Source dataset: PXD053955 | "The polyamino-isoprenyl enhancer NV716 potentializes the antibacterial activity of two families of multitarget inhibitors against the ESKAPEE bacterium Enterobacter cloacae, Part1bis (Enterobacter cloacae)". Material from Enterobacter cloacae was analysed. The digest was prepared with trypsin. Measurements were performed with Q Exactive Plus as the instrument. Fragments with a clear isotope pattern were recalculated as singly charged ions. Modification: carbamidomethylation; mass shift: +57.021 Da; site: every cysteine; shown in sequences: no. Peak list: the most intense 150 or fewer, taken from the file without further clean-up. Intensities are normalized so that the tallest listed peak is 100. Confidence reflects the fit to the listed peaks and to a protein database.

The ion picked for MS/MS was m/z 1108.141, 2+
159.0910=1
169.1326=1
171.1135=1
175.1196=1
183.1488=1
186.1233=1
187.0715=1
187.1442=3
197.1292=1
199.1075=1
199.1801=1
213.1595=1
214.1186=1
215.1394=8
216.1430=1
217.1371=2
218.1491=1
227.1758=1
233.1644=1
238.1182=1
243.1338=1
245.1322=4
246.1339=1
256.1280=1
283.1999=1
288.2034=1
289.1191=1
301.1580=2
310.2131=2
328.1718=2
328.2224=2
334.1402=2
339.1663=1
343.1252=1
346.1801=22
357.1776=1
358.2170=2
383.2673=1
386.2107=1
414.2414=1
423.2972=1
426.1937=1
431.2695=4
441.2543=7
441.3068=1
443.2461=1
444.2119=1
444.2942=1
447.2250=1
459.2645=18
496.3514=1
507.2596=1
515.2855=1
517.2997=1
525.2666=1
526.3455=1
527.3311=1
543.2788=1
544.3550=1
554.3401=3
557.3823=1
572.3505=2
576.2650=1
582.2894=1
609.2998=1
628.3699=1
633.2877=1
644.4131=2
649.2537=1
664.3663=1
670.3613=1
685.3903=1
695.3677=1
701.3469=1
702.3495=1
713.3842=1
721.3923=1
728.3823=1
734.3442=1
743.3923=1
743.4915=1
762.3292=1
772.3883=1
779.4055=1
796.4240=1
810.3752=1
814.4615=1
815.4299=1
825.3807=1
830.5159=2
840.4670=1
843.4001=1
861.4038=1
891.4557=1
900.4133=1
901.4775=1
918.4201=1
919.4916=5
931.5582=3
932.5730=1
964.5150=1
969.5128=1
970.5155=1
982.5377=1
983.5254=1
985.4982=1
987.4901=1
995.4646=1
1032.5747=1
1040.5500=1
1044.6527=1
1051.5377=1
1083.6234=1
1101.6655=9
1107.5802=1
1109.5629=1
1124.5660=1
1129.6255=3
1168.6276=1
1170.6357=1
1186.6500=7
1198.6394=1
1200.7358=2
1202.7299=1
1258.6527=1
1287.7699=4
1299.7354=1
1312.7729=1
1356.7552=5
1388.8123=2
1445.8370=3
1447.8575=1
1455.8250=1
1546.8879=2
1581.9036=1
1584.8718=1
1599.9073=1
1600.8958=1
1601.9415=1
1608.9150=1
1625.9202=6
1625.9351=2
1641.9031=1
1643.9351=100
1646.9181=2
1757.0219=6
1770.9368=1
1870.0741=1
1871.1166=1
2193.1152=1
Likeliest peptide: TIMLIPTGTSVGLTSVSLGVIR
Chance of being right: 99%
PTMs: none
Chemical formula: C98H175N25O30S
Calculated monoisotopic mass: 2214.2657 Da
Matched intensity: 74%
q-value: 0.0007
Neutral mass: 2214.267 Da
Interpreted peaks: 1643.9351 = y_17+, 346.1801 = b_3+, 459.2645 = b_4+, 1101.6655 = y_11+, 215.1394 = b_2+, 441.2543 = b_4-H2O+, 1757.0219 = y_18+, 1625.9202 = y_17-H2O+, 431.2695 = a_4+, 1287.7699 = y_13+, 245.1322 = int. IM, 1445.8370 = y_15+, 554.3401 = b_5-H2O+, 187.1442 = a_2+, 931.5582 = y_9+, 1200.7358 = y_12+, 1546.8879 = y_16+, 328.1718 = b_3-H2O+, 644.4131 = y_6+, 1388.8123 = y_14+, 830.5159 = y_8+, 217.1371 = int. IM-CO, 572.3505 = b_5+, 358.2170 = int. IML, 1044.6527 = y_10+, 544.3550 = a_5+, 444.2942 = y_4+, 357.1776 = int. PTGT, 175.1196 = y_1+, 543.2788 = int. PTGTSV, 288.2034 = y_2+, 216.1430 = b_2+ 13C, 197.1292 = b_2-H2O+, 557.3823 = y_5+, 199.1075 = int. PT, 246.1339 = int. IM 13C, 171.1135 = int. GL, 383.2673 = int. LGVI, 227.1758 = int. LI, 444.2119 = int. PTGTS, 256.1280 = int. PTG, 199.1801 = int. LI-CO, 238.1182 = int. PTG-H2O, 213.1595 = int. VI